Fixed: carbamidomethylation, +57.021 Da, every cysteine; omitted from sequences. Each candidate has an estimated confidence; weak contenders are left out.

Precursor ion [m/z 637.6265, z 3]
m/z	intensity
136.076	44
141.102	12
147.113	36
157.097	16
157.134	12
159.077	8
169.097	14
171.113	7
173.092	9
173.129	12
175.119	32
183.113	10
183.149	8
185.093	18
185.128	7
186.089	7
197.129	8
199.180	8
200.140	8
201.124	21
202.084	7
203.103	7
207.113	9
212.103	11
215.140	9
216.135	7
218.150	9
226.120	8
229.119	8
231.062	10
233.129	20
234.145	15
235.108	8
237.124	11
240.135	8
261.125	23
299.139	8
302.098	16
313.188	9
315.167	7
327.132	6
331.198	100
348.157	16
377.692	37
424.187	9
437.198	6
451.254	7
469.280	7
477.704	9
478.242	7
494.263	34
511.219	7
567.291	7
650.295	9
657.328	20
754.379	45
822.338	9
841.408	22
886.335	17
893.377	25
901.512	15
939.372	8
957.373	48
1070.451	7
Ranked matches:
* GSLM[+15.9949]HGDGDALSPYYPSK (0.99)
Modified residues: oxidation on M4
Elemental formula: C83H123N21O29S
Monoisotopic mass: 1909.8516 Da
Error: +3.2 ppm
Share of listed intensity explained: 67%
Backbone bonds with an ion: 9 of 17
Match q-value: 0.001
What each peak is: 147.113 y1, 234.145 y2, 331.198 y3, 494.263 y4, 657.328 y5, 754.379 y6, 377.692 y6++, 841.408 y7, 886.335 b9, 957.373 b10, 1070.451 b11, 216.135 y2-H2O, 313.188 y3-H2O, 157.097 y3-H2O++, 240.135 b3-H2O, 478.242 b5-CH4SO, 822.338 b9-CH4SO, 893.377 b10-CH4SO, 939.372 b10-H2O, 157.134 internal AL-CO, 173.129 internal SL-CO, 183.113 internal SL-H2O, 185.093 internal SP, 185.128 internal AL, 201.124 internal SL, 261.125 internal LM[+15.9949], 299.139 internal YY-CO, 327.132 internal YY, 348.157 internal SLM[+15.9949], 424.187 internal PYY, 511.219 internal SPYY, 136.076 imm. Y

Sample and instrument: Species listed for the study: Caenorhabditis elegans and Homo sapiens. Proteolytic enzyme: trypsin. MS instrument: Q Exactive HF | fragmentation: HCD.